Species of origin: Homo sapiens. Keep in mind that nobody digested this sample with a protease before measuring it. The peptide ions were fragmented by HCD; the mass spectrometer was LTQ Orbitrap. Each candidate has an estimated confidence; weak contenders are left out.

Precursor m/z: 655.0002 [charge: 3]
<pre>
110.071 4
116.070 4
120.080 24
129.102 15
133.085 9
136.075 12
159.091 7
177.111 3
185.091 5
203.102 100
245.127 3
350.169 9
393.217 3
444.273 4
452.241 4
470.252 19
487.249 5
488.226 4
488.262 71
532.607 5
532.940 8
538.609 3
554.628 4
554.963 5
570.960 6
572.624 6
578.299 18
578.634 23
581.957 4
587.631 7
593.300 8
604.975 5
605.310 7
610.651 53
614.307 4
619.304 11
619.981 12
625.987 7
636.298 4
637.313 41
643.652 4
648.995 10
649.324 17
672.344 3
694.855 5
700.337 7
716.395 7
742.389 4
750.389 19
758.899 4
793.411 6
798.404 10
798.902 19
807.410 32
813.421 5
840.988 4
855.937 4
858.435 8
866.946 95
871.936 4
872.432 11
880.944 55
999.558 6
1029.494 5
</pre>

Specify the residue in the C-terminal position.
Serine, S.

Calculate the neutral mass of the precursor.
First m/z − 1.00728, then × 3: 1961.979 Da.

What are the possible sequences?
{"WDRELISERWKNFPS": "99%"}

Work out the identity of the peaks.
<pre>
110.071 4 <unassigned>
116.070 4 <unassigned>
120.080 24 <F immonium>
129.102 15 <unassigned>
133.085 9 <unassigned>
136.075 12 <unassigned>
159.091 7 <W immonium>
177.111 3 <unassigned>
185.091 5 <y2-H2O>
203.102 100 <y2>
245.127 3 <unassigned>
350.169 9 <y3>
393.217 3 <unassigned>
444.273 4 <unassigned>
452.241 4 <unassigned>
470.252 19 <unassigned>
487.249 5 <unassigned>
488.226 4 <unassigned>
488.262 71 <unassigned>
532.607 5 <unassigned>
532.940 8 <unassigned>
538.609 3 <unassigned>
554.628 4 <y13+++>
554.963 5 <y13+++ isotope>
570.960 6 <unassigned>
572.624 6 <unassigned>
578.299 18 <unassigned>
578.634 23 <unassigned>
581.957 4 <unassigned>
587.631 7 <unassigned>
593.300 8 <b9++>
604.975 5 <unassigned>
605.310 7 <unassigned>
610.651 53 <unassigned>
614.307 4 <unassigned>
619.304 11 <unassigned>
619.981 12 <unassigned>
625.987 7 <unassigned>
636.298 4 <unassigned>
637.313 41 <unassigned>
643.652 4 <unassigned>
648.995 10 <p-H2O+++>
649.324 17 <p-NH3+++>
672.344 3 <a5>
694.855 5 <unassigned>
700.337 7 <b5>
716.395 7 <unassigned>
742.389 4 <unassigned>
750.389 19 <b11++>
758.899 4 <unassigned>
793.411 6 <unassigned>
798.404 10 <b12-H2O++>
798.902 19 <b12-NH3++>
807.410 32 <b12++>
813.421 5 <b6>
840.988 4 <unassigned>
855.937 4 <unassigned>
858.435 8 <unassigned>
866.946 95 <unassigned>
871.936 4 <b13-H2O++>
872.432 11 <b13-NH3++>
880.944 55 <b13++>
999.558 6 <unassigned>
1029.494 5 <b8>
</pre>